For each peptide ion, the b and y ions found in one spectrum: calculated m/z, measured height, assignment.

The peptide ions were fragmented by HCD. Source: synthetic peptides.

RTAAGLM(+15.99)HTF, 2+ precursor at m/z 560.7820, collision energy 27
[
166.086 [2%] [y1]
258.156 [1%] [b2]
267.134 [18%] [y2]
285.672 [1%] [b6++]
329.193 [1%] [b3]
359.189 [5%] [b7++]
400.230 [2%] [b4]
404.193 [14%] [y3]
427.719 [46%] [b8++]
457.252 [2%] [b5]
478.243 [100%] [b9++]
551.228 [3%] [y4]
570.336 [13%] [b6]
664.312 [1%] [y5]
717.371 [38%] [b7]
721.334 [1%] [y6]
792.371 [1%] [y7]
854.430 [14%] [b8]
964.456 [1%] [y9]
]

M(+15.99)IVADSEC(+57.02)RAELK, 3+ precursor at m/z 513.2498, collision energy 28
[
147.113 [9%] [y1]
260.197 [14%] [y2]
261.127 [11%] [b2]
360.195 [8%] [b3]
388.708 [4%] [y6++]
496.745 [17%] [y8++]
554.259 [16%] [y9++]
589.777 [48%] [y10++]
639.311 [100%] [y11++]
695.853 [10%] [y12++]
776.408 [1%] [y6]
992.483 [1%] [y8]
1107.510 [4%] [y9]
1178.547 [1%] [y10]
]

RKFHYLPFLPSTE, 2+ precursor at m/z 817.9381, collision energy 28
[
148.060 [9%] [y1]
249.108 [17%] [y2]
433.193 [100%] [y4]
471.769 [4%] [b7++]
545.303 [16%] [b8++]
546.277 [19%] [y5]
601.845 [41%] [b9++]
650.372 [10%] [b10++]
693.888 [4%] [b11++]
732.394 [5%] [b5]
790.398 [25%] [y7]
845.478 [37%] [b6]
942.531 [4%] [b7]
1089.599 [13%] [b8]
1202.683 [81%] [b9]
]

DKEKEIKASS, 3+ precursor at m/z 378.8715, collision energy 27
[
106.050 [100%] [y1]
193.082 [18%] [y2]
244.129 [20%] [b2]
251.137 [2%] [b4++]
253.153 [7%] [y5++]
315.658 [27%] [b5++]
372.200 [10%] [b6++]
381.721 [15%] [y7++]
392.214 [53%] [y4]
436.248 [14%] [b7++]
446.243 [25%] [y8++]
471.766 [21%] [b8++]
501.267 [21%] [b4]
505.298 [49%] [y5]
510.290 [19%] [y9++]
515.282 [64%] [b9++]
630.309 [8%] [b5]
634.341 [18%] [y6]
743.393 [8%] [b6]
762.436 [3%] [y7]
]